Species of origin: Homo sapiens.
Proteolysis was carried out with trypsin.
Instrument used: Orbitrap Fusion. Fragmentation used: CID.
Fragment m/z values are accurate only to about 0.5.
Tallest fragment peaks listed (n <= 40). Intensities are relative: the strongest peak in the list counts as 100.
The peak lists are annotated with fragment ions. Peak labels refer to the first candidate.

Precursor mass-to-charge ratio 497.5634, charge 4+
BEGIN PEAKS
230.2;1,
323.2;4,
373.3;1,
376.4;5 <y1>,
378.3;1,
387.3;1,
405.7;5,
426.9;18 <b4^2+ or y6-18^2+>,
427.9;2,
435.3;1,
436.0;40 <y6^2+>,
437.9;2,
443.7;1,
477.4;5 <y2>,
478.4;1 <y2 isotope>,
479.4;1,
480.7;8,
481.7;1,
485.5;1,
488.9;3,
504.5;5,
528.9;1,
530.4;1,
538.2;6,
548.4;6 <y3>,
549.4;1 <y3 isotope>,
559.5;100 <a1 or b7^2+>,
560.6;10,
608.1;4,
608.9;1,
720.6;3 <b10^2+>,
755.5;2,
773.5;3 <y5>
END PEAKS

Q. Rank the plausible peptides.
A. (+229.16)-K(+229.16)PAPPPAPPQATK(+229.16) (confidence 99%)

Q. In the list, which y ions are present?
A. y1, y2, y3, y5 and y6.

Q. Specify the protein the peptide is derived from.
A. Zinc finger CCCH domain-containing protein 18 (ZC3H18, Q86VM9), residues 639 to 651.